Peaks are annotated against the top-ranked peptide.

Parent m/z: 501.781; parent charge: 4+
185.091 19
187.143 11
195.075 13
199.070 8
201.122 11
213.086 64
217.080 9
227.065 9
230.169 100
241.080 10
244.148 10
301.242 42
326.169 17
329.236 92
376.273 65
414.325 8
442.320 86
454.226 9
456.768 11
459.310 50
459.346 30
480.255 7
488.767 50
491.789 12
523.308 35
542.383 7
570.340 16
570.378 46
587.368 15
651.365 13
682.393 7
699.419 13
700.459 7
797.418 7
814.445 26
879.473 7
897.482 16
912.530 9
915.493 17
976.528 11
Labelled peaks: 185.091 is internal PD-CO | 199.070 is internal DT-H2O | 213.086 is internal PD | 217.080 is internal DT | 230.169 is tag ion | 301.242 is a1 | 326.169 is internal LPD | 329.236 is b1 | 376.273 is y1 | 414.325 is a2 | 442.320 is b2 | 454.226 is internal PDLQ | 456.768 is y6-CH4SO²⁺ | 459.310 is y2-CH4SO | 480.255 is y6-NH3²⁺ | 488.767 is y6²⁺ | 523.308 is y2 | 542.383 is a3 | 570.378 is b3 | 587.368 is y3-CH4SO | 651.365 is y3 | 682.393 is b4-NH3 | 699.419 is b4 | 797.418 is b5-NH3 | 814.445 is b5 | 879.473 is y5 | 897.482 is b6-H2O | 912.530 is y6-CH4SO | 915.493 is b6 | 976.528 is y6
Candidate sequences: {"[TMT6plex]-VLQEDTLPDLQM[Oxidation]K[TMT6plex]": "99%"}
PTMs: a TMT 6/10/11-plex tag on the N-terminus, oxidation on M12 and a TMT 6/10/11-plex tag on K13 | Backbone bonds with an ion: 11 of 12 | Protein match: Basigin (Bsg, P26453) | Species: Rattus norvegicus

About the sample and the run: Organisms in this study: Mus musculus and Rattus norvegicus. Protein digestion was performed with trypsin. The data come from Q Exactive HF.